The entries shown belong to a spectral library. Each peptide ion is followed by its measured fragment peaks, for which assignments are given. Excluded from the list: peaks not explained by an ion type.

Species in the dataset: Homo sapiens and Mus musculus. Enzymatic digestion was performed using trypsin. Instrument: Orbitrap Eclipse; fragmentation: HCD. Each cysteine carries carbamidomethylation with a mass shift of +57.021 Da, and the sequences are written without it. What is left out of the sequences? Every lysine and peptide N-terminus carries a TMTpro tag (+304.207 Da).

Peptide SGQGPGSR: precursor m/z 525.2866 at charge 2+
158.092 37 y1-17
175.119 100 y1
212.103 20 GPG internal
245.125 28 y2-17
305.215 23 whole tag
392.247 37 b1
399.198 78 y4-17
416.225 50 y4
456.220 97 y5-17
473.247 76 y5
577.327 54 b3
601.304 32 y6
634.347 72 b4
658.326 43 y7
How sure: confident, 99%

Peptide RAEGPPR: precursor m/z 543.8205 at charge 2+
155.081 8 GP internal
175.119 26 y1
352.198 16 y3-17
369.224 10 y3
408.238 25 b5^2
409.219 11 y4-17
426.246 74 y4
461.315 11 b1
535.307 100 parent-17^2
626.325 20 y6
633.400 19 a3
644.368 10 b3-17
661.395 23 b3
701.389 26 b4-17
718.415 10 b4
How sure: confident, 98%

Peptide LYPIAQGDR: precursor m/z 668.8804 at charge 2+
136.076 34 imm(Y)
158.092 15 y1-17
175.119 100 y1
282.182 16 PIA internal
305.215 57 whole tag
390.304 33 a1
410.240 14 PIAQ internal
418.299 69 b1
546.263 14 y5
581.362 66 b2
660.400 46 b3-18
739.374 15 y7-17
756.399 33 y7
919.461 14 y8
How sure: confident, 99%

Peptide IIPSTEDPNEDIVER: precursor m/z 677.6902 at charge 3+
167.082 9 PS-18 internal
175.119 21 y1
185.092 6 PS internal
212.103 9 PN internal
287.135 4 y2-17
304.162 8 y2
305.215 13 whole tag
341.146 6 PNE internal
346.125 4 TED internal
359.120 4 NED internal
390.304 21 a1
403.230 12 y3
418.299 91 b1
456.173 14 EDPN internal
486.244 5 y8^2
503.388 8 a2
516.315 30 y4
530.210 6 PSTED internal
531.383 100 b2
569.257 4 PNEDI internal
631.342 18 y5
697.457 10 b4-18
715.468 7 b4
742.373 5 y6-18
760.384 17 y6
798.504 5 b5-18
857.400 7 y7-17
874.427 27 y7
954.453 6 y8-17
971.479 86 y8
1060.585 6 b7
1086.506 9 y9
How sure: confident, 99%

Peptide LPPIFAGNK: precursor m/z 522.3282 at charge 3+
120.081 39 imm(F)
191.118 4 FA-28 internal
219.113 3 FA internal
305.215 14 whole tag
308.197 3 PPI internal
390.304 9 a1
418.299 100 b1
451.320 14 y1
455.266 2 PPIF internal
515.352 6 b2
548.337 2 y2-17
565.364 9 y2
605.358 3 y3-17
622.385 19 y3
676.395 1 y4-17
693.422 7 y4
697.493 5 a4
725.488 23 b4
840.489 3 y5
How sure: confident, 99%

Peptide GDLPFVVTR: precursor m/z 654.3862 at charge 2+
158.092 14 y1-17
175.119 70 y1
259.140 19 y2-17
276.167 16 y2
305.215 15 whole tag
344.197 44 PFV internal
358.211 15 y3-17
375.235 12 y3
443.265 15 PFVV internal
457.280 11 y4-17
477.263 63 b2
562.351 10 a3
590.347 68 b3
718.424 24 y6
831.508 100 y7
834.467 35 b5
How sure: confident, 99%